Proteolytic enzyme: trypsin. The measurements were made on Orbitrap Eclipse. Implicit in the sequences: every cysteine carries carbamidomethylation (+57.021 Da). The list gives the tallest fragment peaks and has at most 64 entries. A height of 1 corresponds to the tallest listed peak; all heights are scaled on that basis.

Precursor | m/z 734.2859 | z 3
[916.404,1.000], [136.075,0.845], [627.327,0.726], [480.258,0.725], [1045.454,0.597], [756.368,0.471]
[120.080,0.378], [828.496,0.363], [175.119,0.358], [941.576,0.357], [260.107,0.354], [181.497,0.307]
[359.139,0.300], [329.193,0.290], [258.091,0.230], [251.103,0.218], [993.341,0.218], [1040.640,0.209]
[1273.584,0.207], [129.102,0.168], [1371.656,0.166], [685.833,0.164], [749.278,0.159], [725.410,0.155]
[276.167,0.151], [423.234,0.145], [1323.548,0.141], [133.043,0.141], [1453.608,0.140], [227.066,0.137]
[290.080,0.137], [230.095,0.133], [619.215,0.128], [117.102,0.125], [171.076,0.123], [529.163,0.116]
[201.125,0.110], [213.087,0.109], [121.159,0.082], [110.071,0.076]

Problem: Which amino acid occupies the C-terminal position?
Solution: Arginine, symbol R.

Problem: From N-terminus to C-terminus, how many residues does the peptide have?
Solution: The peptide is 17 residues long.

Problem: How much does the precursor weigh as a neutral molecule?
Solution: The neutral mass is 2199.836 Da, from (m/z − 1.00728) × 3.

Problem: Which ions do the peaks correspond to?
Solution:
| m/z | ion |
|---|---|
| 175.119 | y1 |
| 276.167 | y2 |
| 423.234 | y3 |
| 480.258 | y4 |
| 627.327 | y5 |
| 756.368 | y6 |
| 916.404 | y7 |
| 1045.454 | y8 |
| 1323.548 | y10 |
| 260.107 | b2 |
| 749.278 | b6 |
| 993.341 | b8 |
| 230.095 | internal CP-CO |
| 258.091 | internal CP |
| 290.080 | internal EC |
| 359.139 | internal PCT |
| 120.080 | immonium F |
| 133.043 | immonium C(cam) |
| 136.075 | immonium Y |

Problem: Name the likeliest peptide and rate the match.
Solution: VCPCTMEDYECEFGFTR
Probability: 0.99
Runners-up: none found